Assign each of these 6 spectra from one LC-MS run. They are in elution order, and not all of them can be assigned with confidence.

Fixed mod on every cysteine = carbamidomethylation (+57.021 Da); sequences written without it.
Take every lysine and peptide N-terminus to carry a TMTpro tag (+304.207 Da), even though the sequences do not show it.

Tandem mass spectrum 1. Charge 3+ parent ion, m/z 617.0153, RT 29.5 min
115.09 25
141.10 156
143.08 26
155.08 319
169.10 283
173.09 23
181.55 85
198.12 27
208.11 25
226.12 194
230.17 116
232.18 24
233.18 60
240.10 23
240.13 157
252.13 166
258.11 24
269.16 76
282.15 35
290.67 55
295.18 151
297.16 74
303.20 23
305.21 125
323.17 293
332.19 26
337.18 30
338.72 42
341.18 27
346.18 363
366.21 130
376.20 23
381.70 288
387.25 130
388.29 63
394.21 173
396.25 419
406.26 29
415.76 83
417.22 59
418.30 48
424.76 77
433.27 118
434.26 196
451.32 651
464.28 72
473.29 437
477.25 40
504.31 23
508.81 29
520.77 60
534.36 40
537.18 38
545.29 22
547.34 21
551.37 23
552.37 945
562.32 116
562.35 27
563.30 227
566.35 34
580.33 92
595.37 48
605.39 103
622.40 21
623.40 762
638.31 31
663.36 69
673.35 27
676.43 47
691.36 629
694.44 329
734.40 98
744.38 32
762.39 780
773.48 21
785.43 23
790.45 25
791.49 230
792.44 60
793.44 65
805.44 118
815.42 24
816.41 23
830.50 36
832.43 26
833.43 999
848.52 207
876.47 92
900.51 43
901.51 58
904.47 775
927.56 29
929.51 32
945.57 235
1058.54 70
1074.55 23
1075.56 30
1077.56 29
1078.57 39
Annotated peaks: 451.32 [y1] | 552.37 [y2] | 623.40 [y3] | 694.44 [y4] | 791.49 [y5] | 396.25 [y5++] | 848.52 [y6] | 424.76 [y6++] | 945.57 [y7] | 473.29 [y7++] | 508.81 [y8++] | 434.26 [b1] | 563.30 [b2] | 691.36 [b3] | 762.39 [b4] | 833.43 [b5] | 904.47 [b6] | 1058.54 [b8] | 534.36 [y2-H2O] | 605.39 [y3-H2O] | 303.20 [y3-H2O++] | 676.43 [y4-H2O] | 338.72 [y4-H2O++] | 773.48 [y5-H2O] | 387.25 [y5-H2O++] | 830.50 [y6-H2O] | 415.76 [y6-H2O++] | 927.56 [y7-H2O] | 464.28 [y7-H2O++] | 545.29 [b2-H2O] | 673.35 [b3-H2O] | 744.38 [b4-H2O] | 815.42 [b5-H2O] | 816.41 [b5-NH3] | 406.26 [a1] | 663.36 [a3] | 734.40 [a4] | 805.44 [a5] | 876.47 [a6] | 115.09 [internal-AA-CO] | 141.10 [internal-AP-CO] | 143.08 [internal-AA] | 155.08 [internal-PG] | 169.10 [internal-AP] | 173.09 [internal-AT] | 226.12 [internal-APG] | 240.10 [internal-EQ-H2O] | 240.13 [internal-AAP] | 252.13 [internal-PGP] | 258.11 [internal-EQ] | 297.16 [internal-AAPG] | 323.17 [internal-APGP] | 341.18 [internal-PAAT] | 394.21 [internal-PGPAA] | 305.21 [whole tag]
Proposed peptide: Q(deam)EQAAAPGPAATK
Conf.: 98%
Lower-ranked matches: none
Molecular formula: C68[13C]14H135N17[15N]4O26; From protein: Cell cycle exit and neuronal differentiation protein 1 (Cend1, Q9JKC6); Organism: Mus musculus

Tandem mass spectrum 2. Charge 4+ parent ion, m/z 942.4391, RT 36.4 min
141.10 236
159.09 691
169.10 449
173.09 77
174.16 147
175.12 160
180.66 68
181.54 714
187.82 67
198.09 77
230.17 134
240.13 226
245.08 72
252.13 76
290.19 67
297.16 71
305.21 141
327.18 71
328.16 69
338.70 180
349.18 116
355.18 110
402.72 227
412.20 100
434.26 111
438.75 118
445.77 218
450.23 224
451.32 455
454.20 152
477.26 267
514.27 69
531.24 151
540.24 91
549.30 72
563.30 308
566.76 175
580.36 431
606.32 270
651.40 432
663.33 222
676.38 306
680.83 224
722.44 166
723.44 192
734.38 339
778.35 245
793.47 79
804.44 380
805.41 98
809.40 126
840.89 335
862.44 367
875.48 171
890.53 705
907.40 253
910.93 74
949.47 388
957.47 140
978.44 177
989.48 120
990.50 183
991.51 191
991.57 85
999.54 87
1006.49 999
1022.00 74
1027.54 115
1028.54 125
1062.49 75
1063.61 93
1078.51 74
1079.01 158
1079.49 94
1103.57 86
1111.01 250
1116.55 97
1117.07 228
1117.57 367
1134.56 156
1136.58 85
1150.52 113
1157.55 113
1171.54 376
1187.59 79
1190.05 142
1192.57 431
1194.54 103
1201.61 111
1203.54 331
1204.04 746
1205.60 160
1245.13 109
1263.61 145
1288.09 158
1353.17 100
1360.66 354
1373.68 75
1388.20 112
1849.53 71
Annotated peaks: 175.12 [y1] | 349.18 [y3] | 450.23 [y4] | 549.30 [y5] | 606.32 [y6] | 734.38 [y8] | 805.41 [y9] | 862.44 [y10] | 949.47 [y11] | 1006.49 [y12] | 1192.57 [y13] | 1263.61 [y14] | 1360.66 [y15] | 680.83 [y15++] | 477.26 [b2] | 663.33 [b4] | 778.35 [b5] | 907.40 [b6] | 978.44 [b7] | 1150.52 [b9] | 840.89 [b14++] | 1203.54 [b21++] | 1194.54 [b21-H2O++] | 297.16 [internal-PAQ] | 328.16 [internal-AQQ] | 355.18 [internal-PAW] | 412.20 [internal-PAWG] | 540.24 [internal-PAQQD] | 159.09 [imm W] | 305.21 [whole tag] | 1204.04 [b21++ isotope]
Proposed peptide: GDGEDEATAVM(ox)GARPAQQDGEPAWGSGAGAGVTSSR isolated at M+1
Conf.: 85%
Lower-ranked matches: GDGEDEATAVM(ox)GARPAQQ(deam)DGEPAWGSGAGAGVTSSR, probability 5%; GDGEDEATAVM(ox)GARPAQ(deam)QDGEPAWGSGAGAGVTSSR, probability 5%
Either deamidation, or the instrument picked a heavier isotope.
Molecular formula: C147[13C]7H242N46[15N]2O60S; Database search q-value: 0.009; From protein: Reticulon-1 (Rtn1, Q8K0T0); Organism: Mus musculus

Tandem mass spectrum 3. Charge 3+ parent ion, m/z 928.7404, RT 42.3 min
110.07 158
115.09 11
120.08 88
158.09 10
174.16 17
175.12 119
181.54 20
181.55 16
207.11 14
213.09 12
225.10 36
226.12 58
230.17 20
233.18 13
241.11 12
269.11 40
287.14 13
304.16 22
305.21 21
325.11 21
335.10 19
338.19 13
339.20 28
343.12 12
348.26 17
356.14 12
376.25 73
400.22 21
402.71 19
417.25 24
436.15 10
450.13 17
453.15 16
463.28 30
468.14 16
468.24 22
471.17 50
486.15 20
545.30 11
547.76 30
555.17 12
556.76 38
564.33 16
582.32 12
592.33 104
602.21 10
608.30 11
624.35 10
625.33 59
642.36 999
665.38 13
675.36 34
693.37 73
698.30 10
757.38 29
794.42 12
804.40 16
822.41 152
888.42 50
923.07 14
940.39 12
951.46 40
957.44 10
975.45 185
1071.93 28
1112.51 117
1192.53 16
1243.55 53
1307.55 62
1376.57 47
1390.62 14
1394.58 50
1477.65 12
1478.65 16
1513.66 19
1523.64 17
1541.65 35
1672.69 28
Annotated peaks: 175.12 [y1] | 304.16 [y2] | 417.25 [y3] | 545.30 [y4] | 642.36 [y5] | 757.38 [y6] | 888.42 [y7] | 975.45 [y8] | 1112.51 [y9] | 556.76 [y9++] | 1243.55 [y10] | 1390.62 [y11] | 1477.65 [y12] | 376.25 [b1] | 463.28 [b2] | 592.33 [b3] | 693.37 [b4] | 822.41 [b5] | 951.46 [b6] | 1192.53 [b9] | 1307.55 [b10] | 1394.58 [b11] | 1541.65 [b12] | 1672.69 [b13] | 1071.93 [b17++] | 158.09 [y1-NH3] | 287.14 [y2-NH3] | 400.22 [y3-NH3] | 624.35 [y5-H2O] | 625.33 [y5-NH3] | 957.44 [y8-H2O] | 547.76 [y9-H2O++] | 675.36 [b4-H2O] | 804.40 [b5-H2O] | 1376.57 [b11-H2O] | 1523.64 [b12-H2O] | 348.26 [a1] | 564.33 [a3] | 665.38 [a4] | 794.42 [a5] | 1513.66 [a12] | 923.07 [parent-NH3+++] | 213.09 [internal-DP] | 225.10 [internal-HS] | 226.12 [internal-PQ] | 241.11 [internal-MH-CO] | 269.11 [internal-MH] | 339.20 [internal-PQL] | 356.14 [internal-MHS] | 468.24 [internal-PQLE] | 471.17 [internal-HSMD] | 110.07 [imm H] | 120.08 [imm F] | 305.21 [whole tag] | 1478.65 [y12 isotope]
Proposed peptide: ASETEEN(-nh3)GSDSFMHSMDPQLER
Conf.: 70%
Lower-ranked matches: none

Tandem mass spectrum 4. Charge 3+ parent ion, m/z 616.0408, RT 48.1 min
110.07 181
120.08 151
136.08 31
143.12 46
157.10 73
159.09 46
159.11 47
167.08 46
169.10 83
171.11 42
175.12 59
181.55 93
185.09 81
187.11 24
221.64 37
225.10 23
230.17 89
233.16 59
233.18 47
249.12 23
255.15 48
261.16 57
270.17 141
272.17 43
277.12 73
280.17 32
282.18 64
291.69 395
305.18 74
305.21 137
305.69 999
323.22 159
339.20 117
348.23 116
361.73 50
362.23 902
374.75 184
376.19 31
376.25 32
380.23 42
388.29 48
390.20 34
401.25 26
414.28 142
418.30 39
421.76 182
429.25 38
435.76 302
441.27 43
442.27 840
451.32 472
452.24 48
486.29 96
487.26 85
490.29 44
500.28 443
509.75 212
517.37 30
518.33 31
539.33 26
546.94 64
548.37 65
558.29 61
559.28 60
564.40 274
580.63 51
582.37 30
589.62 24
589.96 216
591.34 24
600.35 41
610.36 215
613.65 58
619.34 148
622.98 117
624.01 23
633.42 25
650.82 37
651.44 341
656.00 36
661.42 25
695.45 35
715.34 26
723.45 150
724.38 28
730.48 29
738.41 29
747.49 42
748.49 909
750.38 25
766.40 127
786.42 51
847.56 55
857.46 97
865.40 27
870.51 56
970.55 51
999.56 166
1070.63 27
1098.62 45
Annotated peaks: 451.32 [y1] | 564.40 [y2] | 651.44 [y3] | 748.49 [y4] | 374.75 [y4++] | 847.56 [y5] | 442.27 [b1] | 221.64 [b1++] | 539.33 [b2] | 270.17 [b2++] | 610.36 [b3] | 305.69 [b3++] | 723.45 [b4] | 362.23 [b4++] | 870.51 [b5] | 435.76 [b5++] | 999.56 [b6] | 500.28 [b6++] | 1098.62 [b7] | 633.42 [y3-H2O] | 730.48 [y4-H2O] | 261.16 [b2-H2O++] | 414.28 [a1] | 582.37 [a3] | 695.45 [a4] | 1070.63 [a7] | 157.10 [internal-PS-CO] | 167.08 [internal-PS-H2O] | 169.10 [internal-PA] | 185.09 [internal-PS] | 249.12 [internal-FE-CO] | 277.12 [internal-FE] | 282.18 [internal-PAL] | 376.19 [internal-FEV] | 390.20 [internal-LFE] | 429.25 [internal-PALF] | 558.29 [internal-PALFE] | 110.07 [imm H] | 120.08 [imm F] | 305.21 [whole tag]
Proposed peptide: HPALFEVPSLK
Conf.: 99%
Lower-ranked matches: none
Molecular formula: C75[13C]14H142N16[15N]4O21; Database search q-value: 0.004; From protein: Nuclear receptor-binding protein (Nrbp1, Q99J45); Organism: Mus musculus

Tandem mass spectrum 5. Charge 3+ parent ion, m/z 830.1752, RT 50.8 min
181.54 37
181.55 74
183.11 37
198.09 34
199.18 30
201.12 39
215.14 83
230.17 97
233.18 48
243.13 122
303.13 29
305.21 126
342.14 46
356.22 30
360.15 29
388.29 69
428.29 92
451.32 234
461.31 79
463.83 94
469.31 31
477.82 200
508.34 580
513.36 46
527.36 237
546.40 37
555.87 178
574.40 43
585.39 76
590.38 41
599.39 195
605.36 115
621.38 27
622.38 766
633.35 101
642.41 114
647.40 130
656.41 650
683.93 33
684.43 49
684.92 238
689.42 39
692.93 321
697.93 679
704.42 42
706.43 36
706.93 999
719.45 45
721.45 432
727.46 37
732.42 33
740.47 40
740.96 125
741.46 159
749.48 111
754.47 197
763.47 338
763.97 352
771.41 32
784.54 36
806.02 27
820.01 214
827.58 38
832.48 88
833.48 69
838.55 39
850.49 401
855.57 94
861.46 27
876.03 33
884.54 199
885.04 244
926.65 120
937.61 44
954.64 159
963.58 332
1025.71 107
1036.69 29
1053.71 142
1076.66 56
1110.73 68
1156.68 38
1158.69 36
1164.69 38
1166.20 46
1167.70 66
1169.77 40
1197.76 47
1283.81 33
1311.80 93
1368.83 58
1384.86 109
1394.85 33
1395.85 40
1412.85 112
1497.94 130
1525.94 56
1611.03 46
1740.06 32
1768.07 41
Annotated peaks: 451.32 [y1] | 508.34 [y2] | 622.38 [y3] | 721.45 [y4] | 850.49 [y5] | 963.58 [y6] | 1076.66 [y7] | 461.31 [b1] | 574.40 [b2] | 784.54 [b4] | 855.57 [b5] | 428.29 [b5++] | 954.64 [b6] | 477.82 [b6++] | 1053.71 [b7] | 527.36 [b7++] | 1110.73 [b8] | 555.87 [b8++] | 1197.76 [b9] | 599.39 [b9++] | 1311.80 [b10] | 656.41 [b10++] | 1412.85 [b11] | 706.93 [b11++] | 1525.94 [b12] | 763.47 [b12++] | 820.01 [b13++] | 1768.07 [b14] | 884.54 [b14++] | 605.36 [y3-NH3] | 704.42 [y4-NH3] | 832.48 [y5-H2O] | 833.48 [y5-NH3] | 838.55 [b5-NH3] | 937.61 [b6-NH3] | 469.31 [b6-NH3++] | 1036.69 [b7-NH3] | 590.38 [b9-H2O++] | 647.40 [b10-H2O++] | 1394.85 [b11-H2O] | 697.93 [b11-H2O++] | 754.47 [b12-H2O++] | 876.03 [b14-NH3++] | 546.40 [a2] | 827.58 [a5] | 926.65 [a6] | 1025.71 [a7] | 1169.77 [a9] | 1283.81 [a10] | 1384.86 [a11] | 1497.94 [a12] | 1740.06 [a14] | 215.14 [internal-TI] | 243.13 [internal-IE] | 303.13 [internal-SNT] | 356.22 [internal-IIE] | 360.15 [internal-GSNT] | 305.21 [whole tag] | 763.97 [b12++ isotope] | 885.04 [b14++ isotope] | 1395.85 [b11-H2O isotope]
Proposed peptide: RLPLAVVGSNTIIEVNGK
Conf.: 99%
Lower-ranked matches: none
Molecular formula: C99[13C]14H196N26[15N]4O31; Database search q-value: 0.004; From protein: Septin-7 (Septin7, O55131); Organism: Mus musculus

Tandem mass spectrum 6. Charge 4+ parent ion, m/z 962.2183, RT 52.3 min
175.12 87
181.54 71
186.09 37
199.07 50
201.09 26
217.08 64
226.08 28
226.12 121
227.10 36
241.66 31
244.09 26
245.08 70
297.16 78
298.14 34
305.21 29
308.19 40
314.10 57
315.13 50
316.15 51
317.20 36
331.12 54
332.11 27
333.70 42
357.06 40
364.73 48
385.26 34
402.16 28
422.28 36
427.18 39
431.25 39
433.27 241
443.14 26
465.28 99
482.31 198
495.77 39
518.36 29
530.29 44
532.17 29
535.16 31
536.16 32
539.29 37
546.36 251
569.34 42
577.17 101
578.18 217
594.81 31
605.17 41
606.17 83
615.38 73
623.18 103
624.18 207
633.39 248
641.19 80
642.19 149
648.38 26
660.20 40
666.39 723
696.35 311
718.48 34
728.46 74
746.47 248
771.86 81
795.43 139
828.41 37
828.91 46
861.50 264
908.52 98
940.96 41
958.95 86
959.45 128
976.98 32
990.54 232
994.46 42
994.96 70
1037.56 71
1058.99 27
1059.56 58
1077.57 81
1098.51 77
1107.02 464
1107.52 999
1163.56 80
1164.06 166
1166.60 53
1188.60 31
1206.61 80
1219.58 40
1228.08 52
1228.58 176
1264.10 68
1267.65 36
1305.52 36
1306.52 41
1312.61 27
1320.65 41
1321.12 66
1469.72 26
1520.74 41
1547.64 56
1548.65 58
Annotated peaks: 175.12 [y1] | 385.26 [y3] | 482.31 [y4] | 241.66 [y4++] | 569.34 [y5] | 666.39 [y6] | 333.70 [y6++] | 795.43 [y7] | 908.52 [y8] | 1037.56 [y9] | 1166.60 [y10] | 1267.65 [y11] | 958.95 [y17++] | 994.46 [y18++] | 1107.02 [y20++] | 1163.56 [y21++] | 1228.08 [y22++] | 433.27 [b1] | 546.36 [b2] | 633.39 [b3] | 746.47 [b4] | 861.50 [b5] | 990.54 [b6] | 1077.57 [b7] | 1206.61 [b8] | 1320.65 [b9] | 1520.74 [b11] | 465.28 [y4-NH3] | 648.38 [y6-H2O] | 1098.51 [y20-NH3++] | 1219.58 [y22-NH3++] | 615.38 [b3-H2O] | 728.46 [b4-H2O] | 1059.56 [b7-H2O] | 1188.60 [b8-H2O] | 518.36 [a2] | 718.48 [a4] | 186.09 [internal-NA] | 199.07 [internal-ES-H2O] | 201.09 [internal-AE] | 217.08 [internal-ES] | 226.08 [internal-EN-H2O] | 226.12 [internal-PQ] | 227.10 [internal-EP] | 244.09 [internal-EN] | 245.08 [internal-DE] | 297.16 [internal-PQA] | 298.14 [internal-SID-H2O] | 308.19 [internal-PPL] | 314.10 [internal-DES-H2O] | 315.13 [internal-ENA] | 316.15 [internal-SID] | 331.12 [internal-SEN] | 332.11 [internal-DES] | 402.16 [internal-SENA] | 305.21 [whole tag] | 959.45 [y17++ isotope] | 994.96 [y18++ isotope] | 1107.52 [y20++ isotope] | 1164.06 [y21++ isotope]
Proposed peptide: QISIDESENAELPQAPEAENSTEELEPSPPLR plus a sodium ion in place of a proton (+21.982 Da), site not determined
Conf.: 90%
Lower-ranked matches: none
From protein: Isoform 3 of Inositol 1,4,5-trisphosphate-gated calcium channel ITPR1 (Itpr1, P11881-3); Organism: Mus musculus

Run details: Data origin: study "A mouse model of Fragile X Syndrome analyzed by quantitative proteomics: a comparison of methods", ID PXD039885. Species: Mus musculus. The sample: material: cerebellum; tmt mix: wild type and Fmr1 knockout. Protease: trypsin. Instrument: Orbitrap Eclipse; fragmentation: HCD.